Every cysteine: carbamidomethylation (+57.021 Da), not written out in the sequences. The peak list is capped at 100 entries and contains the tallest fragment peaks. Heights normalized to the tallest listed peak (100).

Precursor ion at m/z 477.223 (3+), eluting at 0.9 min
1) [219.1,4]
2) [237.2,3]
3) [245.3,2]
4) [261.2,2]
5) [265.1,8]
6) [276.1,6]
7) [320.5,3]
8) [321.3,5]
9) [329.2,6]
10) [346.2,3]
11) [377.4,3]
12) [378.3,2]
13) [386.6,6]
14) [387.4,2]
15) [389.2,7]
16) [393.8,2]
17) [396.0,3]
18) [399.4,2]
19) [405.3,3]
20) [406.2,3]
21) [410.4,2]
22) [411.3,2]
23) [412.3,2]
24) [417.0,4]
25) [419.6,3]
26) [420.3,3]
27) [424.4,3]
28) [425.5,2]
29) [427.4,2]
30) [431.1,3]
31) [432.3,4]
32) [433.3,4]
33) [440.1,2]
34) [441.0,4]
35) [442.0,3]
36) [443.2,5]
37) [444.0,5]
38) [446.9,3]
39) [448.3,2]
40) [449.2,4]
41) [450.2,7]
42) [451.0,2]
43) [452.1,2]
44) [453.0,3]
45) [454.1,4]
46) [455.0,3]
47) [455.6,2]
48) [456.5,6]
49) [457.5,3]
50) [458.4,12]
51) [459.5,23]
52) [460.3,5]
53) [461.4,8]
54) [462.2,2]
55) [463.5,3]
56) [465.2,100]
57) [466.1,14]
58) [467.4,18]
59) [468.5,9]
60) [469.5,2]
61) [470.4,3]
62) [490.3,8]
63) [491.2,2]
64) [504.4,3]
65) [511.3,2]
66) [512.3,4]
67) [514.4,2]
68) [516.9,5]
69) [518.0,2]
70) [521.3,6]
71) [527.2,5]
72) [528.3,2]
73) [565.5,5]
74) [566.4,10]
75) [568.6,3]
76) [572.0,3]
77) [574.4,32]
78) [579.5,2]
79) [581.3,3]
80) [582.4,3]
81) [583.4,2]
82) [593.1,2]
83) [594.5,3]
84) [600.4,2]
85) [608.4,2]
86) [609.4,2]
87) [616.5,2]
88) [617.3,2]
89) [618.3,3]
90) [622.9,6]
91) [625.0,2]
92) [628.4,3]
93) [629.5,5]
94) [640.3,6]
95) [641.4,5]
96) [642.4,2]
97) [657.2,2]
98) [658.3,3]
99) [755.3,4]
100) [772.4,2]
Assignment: FTDM(diox)IDGQTITR - 35%
Neutral mass: 1428.647 Da
Interpreted peaks: y2 276.1, y3 389.2, y4 490.3, y4 13C 491.2, b4 527.2, b4 13C 528.3, b5 640.3, b6 755.3

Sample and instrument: Proteins were cut into peptides with trypsin. Note that the instrument was LTQ Orbitrap Velos. Fragment m/z values are accurate only to about 0.5.